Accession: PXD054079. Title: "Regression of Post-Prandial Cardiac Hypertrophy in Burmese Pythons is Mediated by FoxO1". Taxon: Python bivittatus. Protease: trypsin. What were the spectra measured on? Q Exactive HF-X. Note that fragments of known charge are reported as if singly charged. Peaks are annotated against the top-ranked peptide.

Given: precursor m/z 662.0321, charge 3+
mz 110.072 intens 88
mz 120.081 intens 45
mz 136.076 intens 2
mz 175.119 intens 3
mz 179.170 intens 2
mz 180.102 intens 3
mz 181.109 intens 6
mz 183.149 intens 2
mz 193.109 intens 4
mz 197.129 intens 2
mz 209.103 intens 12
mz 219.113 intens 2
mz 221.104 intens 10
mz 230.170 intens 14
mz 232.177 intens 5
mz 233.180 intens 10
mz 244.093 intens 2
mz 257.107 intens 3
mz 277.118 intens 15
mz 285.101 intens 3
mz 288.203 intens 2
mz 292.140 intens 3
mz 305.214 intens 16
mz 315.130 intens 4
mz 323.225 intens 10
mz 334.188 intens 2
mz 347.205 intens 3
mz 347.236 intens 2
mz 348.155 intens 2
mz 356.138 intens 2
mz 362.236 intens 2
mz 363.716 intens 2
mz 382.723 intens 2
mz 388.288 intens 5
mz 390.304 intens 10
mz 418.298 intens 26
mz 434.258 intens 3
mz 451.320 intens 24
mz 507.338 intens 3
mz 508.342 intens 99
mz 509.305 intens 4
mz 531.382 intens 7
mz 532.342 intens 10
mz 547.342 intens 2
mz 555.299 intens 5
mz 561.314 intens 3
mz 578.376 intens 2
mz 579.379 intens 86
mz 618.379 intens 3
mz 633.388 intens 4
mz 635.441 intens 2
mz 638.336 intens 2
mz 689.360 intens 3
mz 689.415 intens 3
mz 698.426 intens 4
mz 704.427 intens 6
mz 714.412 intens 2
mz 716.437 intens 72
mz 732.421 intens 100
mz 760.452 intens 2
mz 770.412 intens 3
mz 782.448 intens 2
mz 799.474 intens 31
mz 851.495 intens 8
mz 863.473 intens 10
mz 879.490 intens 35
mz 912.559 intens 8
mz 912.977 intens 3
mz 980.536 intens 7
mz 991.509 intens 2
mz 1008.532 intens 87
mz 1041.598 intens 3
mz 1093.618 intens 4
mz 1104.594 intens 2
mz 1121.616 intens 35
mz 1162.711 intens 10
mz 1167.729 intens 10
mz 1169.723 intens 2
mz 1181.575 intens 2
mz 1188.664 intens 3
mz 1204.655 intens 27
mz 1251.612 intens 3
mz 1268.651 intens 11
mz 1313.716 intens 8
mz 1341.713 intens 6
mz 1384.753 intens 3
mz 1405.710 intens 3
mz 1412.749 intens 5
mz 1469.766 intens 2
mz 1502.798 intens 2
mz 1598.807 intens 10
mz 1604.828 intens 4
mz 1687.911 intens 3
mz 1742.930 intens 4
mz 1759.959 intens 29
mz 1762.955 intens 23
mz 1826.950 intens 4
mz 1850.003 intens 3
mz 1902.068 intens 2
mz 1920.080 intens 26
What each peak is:
* 110.072 = imm(H)
* 120.081 = imm(F)
* 181.109 = int HA-CO
* 209.103 = int HA
* 219.113 = int AF
* 244.093 = int NE
* 257.107 = int M(+15.99)H-CO
* 277.118 = int FE
* 285.101 = int M(+15.99)H
* 305.214 = intact tag
* 315.130 = int NEA
* 348.155 = int EAF
* 356.138 = int M(+15.99)HA
* 390.304 = a1
* 418.298 = b1
* 451.320 = y1
* 508.342 = y2
* 532.342 = b2
* 579.379 = y3
* 633.388 = a3
* 698.426 = y4-H2O
* 704.427 = a4
* 714.412 = b4-H2O
* 716.437 = y4
* 732.421 = b4
* 799.474 = y5-CH4SO
* 851.495 = a5
* 863.473 = y5
* 879.490 = b5
* 912.559 = y6-CH4SO
* 980.536 = a6
* 991.509 = b6-NH3
* 1008.532 = b6
* 1041.598 = y7-CH4SO
* 1093.618 = a7
* 1104.594 = b7-NH3
* 1121.616 = b7
* 1188.664 = y8-CH4SO
* 1204.655 = b8-CH4SO
* 1268.651 = b8
* 1341.713 = b9-CH4SO
* 1405.710 = b9
* 1412.749 = b10-CH4SO
* 1469.766 = b11-CH4SO
* 1502.798 = y11-CH4SO
Putative IDs:
  (+304.21)-INEAFELM(+15.99)HAGK(+304.21)	confident
PTMs: a TMTpro tag on the N-terminus, oxidation on M8 and a TMTpro tag on K12; Formula: C76[13C]14H144N18[15N]4O25S; Calculated monoisotopic mass: 1983.0745 Da; Matched intensity: 77%; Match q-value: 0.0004; Observed mass: 1983.074 Da; Order not shown by the fragments: E3-A4